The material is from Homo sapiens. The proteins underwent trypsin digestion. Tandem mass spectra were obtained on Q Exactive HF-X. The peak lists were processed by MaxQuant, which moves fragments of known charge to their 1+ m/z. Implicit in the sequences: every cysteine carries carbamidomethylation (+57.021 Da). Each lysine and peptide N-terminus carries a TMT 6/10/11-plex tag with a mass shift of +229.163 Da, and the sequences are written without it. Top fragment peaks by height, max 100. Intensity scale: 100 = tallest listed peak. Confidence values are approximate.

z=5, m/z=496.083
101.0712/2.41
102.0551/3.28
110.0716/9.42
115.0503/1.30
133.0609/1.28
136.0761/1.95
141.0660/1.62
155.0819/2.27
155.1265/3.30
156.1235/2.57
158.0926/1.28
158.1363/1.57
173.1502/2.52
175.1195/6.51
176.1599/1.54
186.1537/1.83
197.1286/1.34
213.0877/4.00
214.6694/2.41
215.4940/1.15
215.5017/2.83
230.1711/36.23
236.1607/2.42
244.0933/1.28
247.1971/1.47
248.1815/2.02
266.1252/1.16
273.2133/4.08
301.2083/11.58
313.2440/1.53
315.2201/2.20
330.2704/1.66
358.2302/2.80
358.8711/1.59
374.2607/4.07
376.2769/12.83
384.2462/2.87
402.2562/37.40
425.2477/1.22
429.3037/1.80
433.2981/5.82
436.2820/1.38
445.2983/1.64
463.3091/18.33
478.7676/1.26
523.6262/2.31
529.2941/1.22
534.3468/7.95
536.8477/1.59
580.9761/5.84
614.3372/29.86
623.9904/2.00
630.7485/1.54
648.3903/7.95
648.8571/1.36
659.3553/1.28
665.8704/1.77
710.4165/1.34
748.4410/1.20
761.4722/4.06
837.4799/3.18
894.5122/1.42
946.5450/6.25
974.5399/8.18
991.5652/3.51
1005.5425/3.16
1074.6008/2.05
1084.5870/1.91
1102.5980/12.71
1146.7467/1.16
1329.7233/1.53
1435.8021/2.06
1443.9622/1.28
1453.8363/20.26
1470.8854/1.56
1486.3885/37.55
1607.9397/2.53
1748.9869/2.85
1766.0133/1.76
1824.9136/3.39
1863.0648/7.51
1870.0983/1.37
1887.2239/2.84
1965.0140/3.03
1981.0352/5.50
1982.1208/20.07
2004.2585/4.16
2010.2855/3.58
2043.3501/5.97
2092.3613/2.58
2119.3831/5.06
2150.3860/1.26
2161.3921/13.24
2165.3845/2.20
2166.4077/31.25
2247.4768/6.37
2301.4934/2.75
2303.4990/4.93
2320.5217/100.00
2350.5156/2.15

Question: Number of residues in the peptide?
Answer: 17 amino acid residues.

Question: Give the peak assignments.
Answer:
y1 +K 376.2769
y2 +S 463.3091
y3 +A 534.3468
y4 +N 648.3903
y5 +L 761.4722
y9 1470.8854
y10 +H 1607.9397
y12 +GT 1766.0133
y13 +P 1863.0648
b1 +A 301.2083
b2 +T 402.2562
b4 +PD 614.3372
y2-18 445.2983
y12-17 1748.9869
b2-18 384.2462
a1 273.2133
a2 374.2607
int SKHQ 710.4165
int PGTHSK 837.4799
immonium Q 101.0712
immonium H 110.0716
whole tag 230.1711

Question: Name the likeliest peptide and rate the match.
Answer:
  ATPDPGTHSKHQLNASK, probability 0.99

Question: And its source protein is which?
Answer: G patch domain-containing protein 1 (GPATCH1, Q9BRR8), residues 401 to 417.

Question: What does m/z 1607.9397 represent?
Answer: Assignment for m/z 1607.9397: y10, i.e. the last 10 residues (HSKHQLNASK), charge 1+.

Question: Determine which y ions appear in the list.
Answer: y1, y2, y3, y4, y5, y9, y10, y12 and y13.